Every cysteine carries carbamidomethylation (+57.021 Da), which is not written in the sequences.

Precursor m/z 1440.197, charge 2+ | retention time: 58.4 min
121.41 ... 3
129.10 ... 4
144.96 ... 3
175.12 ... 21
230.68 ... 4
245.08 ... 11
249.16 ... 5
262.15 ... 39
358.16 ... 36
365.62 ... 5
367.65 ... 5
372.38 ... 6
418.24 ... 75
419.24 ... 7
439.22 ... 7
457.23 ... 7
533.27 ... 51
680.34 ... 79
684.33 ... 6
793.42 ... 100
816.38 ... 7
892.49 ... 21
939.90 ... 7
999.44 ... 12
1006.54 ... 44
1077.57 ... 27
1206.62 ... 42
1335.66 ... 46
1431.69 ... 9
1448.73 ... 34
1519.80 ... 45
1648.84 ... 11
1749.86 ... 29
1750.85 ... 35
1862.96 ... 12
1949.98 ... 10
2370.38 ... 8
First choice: EDIVSSANNSLTEALEEANVLFDGVSR
Probability: 0.99
Alternative assignments: none close
Mods: none
Molecular formula: C121H195N33O48
Matched intensity: 93%
Cleavages seen: 21 of 26
Protein match: EP300-interacting inhibitor of differentiation 3 (EID3, Q8N140)
Organism: Homo sapiens
Observed mass: 2878.379 Da
Order not shown by the fragments: E1-D2, S5-N8, G24-V25
Annotation: 793.42 y7; 680.34 y6; 418.24 y4; 533.27 y5; 1335.66 y12; 1519.80 y14; 1006.54 y9; 1206.62 y11; 262.15 y2; 358.16 b3; 1750.85 y16 iso1; 1448.73 y13; 1749.86 y16; 1077.57 y10; 175.12 y1; 892.49 y8; 1862.96 y17; 999.44 b10-H2O; 1648.84 y15; 245.08 b2; 1949.98 y18; 1431.69 precursor-NH3++; 816.38 b8; 439.22 b4-H2O; 457.23 b4; 684.33 b7-H2O

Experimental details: Origin (species): Homo sapiens. Proteins were proteolysed with trypsin. Frag. method: HCD.